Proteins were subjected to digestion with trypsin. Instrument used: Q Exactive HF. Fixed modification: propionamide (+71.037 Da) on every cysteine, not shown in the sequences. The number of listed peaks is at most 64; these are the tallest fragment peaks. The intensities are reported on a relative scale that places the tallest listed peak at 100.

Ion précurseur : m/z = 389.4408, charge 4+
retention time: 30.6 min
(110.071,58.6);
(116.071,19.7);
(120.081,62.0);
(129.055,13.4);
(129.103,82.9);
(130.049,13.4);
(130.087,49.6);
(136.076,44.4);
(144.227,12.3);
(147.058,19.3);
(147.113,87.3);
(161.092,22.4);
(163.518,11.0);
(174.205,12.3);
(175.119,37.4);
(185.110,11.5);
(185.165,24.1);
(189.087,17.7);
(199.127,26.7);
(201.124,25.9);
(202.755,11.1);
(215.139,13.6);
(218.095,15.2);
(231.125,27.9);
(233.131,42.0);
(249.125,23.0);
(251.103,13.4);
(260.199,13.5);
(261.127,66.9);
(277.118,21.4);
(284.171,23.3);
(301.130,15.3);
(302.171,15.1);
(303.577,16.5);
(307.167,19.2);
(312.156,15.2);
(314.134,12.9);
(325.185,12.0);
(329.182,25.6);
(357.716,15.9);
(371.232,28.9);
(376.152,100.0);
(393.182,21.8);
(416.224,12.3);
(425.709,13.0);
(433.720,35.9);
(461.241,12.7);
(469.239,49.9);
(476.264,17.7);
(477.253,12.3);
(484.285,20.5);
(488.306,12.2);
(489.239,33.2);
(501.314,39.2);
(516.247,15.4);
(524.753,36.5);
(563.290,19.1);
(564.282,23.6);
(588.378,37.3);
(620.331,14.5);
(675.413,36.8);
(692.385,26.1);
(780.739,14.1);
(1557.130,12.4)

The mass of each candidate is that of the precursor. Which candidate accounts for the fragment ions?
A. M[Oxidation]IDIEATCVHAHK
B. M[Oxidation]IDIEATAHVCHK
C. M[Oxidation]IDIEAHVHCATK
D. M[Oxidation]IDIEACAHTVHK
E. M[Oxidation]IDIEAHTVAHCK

D, M[Oxidation]IDIEACAHTVHK. The counts of b and y ions that match are 7 for A, 7 for B, 6 for C, 9 for D and 6 for E.

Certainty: 0.99
Peak annotations:
ion	m/z
H immonium	110.071
y1-H2O	129.103
y1-NH3	130.087
y1	147.113
a2	233.131
b2	261.127
y2	284.171
y5-H2O 2+	302.171
b3-CH4SO	312.156
b3	376.152
y7 2+	433.720
a4	461.241
y8 2+	469.239
y4	484.285
b4	489.239
y9-H2O 2+	524.753
y6	692.385